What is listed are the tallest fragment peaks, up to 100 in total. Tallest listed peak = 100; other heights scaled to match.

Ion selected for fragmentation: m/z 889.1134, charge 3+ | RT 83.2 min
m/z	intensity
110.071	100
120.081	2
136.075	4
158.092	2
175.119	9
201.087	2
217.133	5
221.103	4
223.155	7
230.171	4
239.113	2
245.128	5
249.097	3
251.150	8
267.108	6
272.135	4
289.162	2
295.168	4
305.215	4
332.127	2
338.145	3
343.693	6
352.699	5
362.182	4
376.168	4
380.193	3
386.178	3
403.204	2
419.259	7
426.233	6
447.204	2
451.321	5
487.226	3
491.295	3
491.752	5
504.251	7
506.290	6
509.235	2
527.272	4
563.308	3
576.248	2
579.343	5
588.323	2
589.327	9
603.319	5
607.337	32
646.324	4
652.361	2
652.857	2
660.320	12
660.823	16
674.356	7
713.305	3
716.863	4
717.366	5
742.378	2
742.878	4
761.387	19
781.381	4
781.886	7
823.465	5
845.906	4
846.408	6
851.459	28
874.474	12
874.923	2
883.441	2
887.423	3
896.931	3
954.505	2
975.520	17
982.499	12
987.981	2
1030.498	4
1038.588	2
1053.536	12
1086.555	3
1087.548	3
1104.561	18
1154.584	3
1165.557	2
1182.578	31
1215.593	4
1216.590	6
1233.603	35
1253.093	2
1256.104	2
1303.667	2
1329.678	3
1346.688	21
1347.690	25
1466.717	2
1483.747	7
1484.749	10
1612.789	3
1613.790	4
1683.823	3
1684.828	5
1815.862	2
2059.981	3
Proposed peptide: [+304.2071]-NSTPFMAEHLEETLSAVTNNR, near certain
PTMs: a TMTpro tag on the N-terminus
Calculated monoisotopic mass: 2664.3138 Da
Intensity explained: 87%
Protein: Eukaryotic translation initiation factor 4E transporter (EIF4ENIF1, Q9NRA8)
Residues: 453-473
Taxon: Homo sapiens
Fragment ions: {"175.119": "y1", "289.162": "y2", "403.204": "y3", "504.251": "y4", "603.319": "y5", "674.356": "y6", "761.387": "y7", "874.474": "y8", "975.520": "y9", "1104.561": "y10", "1233.603": "y11", "1346.688": "y12", "1483.747": "y13", "742.378": "y13++", "1612.789": "y14", "1683.823": "y15", "419.259": "b1", "506.290": "b2", "607.337": "b3", "851.459": "b5", "982.499": "b6", "1053.536": "b7", "1182.578": "b8", "660.320": "b9++", "716.863": "b10++", "781.381": "b11++", "845.906": "b12++", "158.092": "y1-NH3", "272.135": "y2-NH3", "386.178": "y3-NH3", "487.226": "y4-NH3", "1086.555": "y10-H2O", "1215.593": "y11-H2O", "1466.717": "y13-NH3", "589.327": "b3-H2O", "1165.557": "b8-NH3", "887.423": "b13-H2O++", "987.981": "b15-NH3++", "579.343": "a3", "823.465": "a5", "954.505": "a6", "1154.584": "a8", "883.441": "precursor-NH3+++", "201.087": "int AE", "217.133": "int PF-CO", "223.155": "int HL-CO", "239.113": "int EH-CO", "245.128": "int PF", "249.097": "int EH-H2O", "251.150": "int HL", "267.108": "int EH", "332.127": "int MAE", "338.145": "int AEH", "362.182": "int EHL-H2O", "376.168": "int PFM", "380.193": "int EHL", "447.204": "int PFMA", "509.235": "int EHLE", "576.248": "int PFMAE", "713.305": "int PFMAEH", "110.071": "immonium H", "120.081": "immonium F", "305.215": "intact tag", "660.823": "b9++ 13C", "717.366": "b10++ 13C", "781.886": "b11++ 13C", "846.408": "b12++ 13C", "1216.590": "y11-H2O 13C", "1347.690": "y12 13C", "1484.749": "y13 13C", "1613.790": "y14 13C", "1684.828": "y15 13C"}

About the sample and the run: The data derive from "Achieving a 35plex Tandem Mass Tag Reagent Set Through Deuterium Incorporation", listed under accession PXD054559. The origin of the sample is Homo sapiens. The sample: material: cells. The enzyme used for digestion was trypsin. The technique used to fragment the peptides was HCD.